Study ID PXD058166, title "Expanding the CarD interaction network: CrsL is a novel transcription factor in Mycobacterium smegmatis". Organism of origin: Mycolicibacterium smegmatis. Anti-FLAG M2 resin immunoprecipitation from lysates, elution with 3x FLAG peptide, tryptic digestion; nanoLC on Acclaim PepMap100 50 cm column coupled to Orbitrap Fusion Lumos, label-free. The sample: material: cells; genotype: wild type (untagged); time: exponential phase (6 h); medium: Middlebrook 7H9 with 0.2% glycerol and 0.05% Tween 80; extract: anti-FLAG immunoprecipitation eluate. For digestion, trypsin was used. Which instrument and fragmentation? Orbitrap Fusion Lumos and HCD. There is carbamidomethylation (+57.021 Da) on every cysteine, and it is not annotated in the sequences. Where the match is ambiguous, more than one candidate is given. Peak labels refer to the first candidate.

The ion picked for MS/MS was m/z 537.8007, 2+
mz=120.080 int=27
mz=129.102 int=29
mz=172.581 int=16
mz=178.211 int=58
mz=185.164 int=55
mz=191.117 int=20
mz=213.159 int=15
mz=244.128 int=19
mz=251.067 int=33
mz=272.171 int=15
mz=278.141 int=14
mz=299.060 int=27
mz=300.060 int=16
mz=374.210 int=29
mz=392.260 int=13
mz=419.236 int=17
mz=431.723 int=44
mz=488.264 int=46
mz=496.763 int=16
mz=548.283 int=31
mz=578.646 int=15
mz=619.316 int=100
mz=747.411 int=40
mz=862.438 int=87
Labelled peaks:
  272.17 y2
  419.24 y3
  548.28 y4
  619.32 y5
  747.41 y6
  374.21 y6^2+
  862.44 y7
  431.72 y7^2+
  488.26 y8^2+
  213.16 b2
  185.16 a2
  244.13 int DK
  120.08 imm(F)
Candidate sequences: {"VLDKAEFPR": 0.99}
PTMs: none
Molecular formula: C49H79N13O14
Calculated mass: 1073.5869 Da
Backbone bonds with an ion: 7 of 8
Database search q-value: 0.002
Termini: one end was not made by the enzyme
Residues the ladder does not order: P8-R9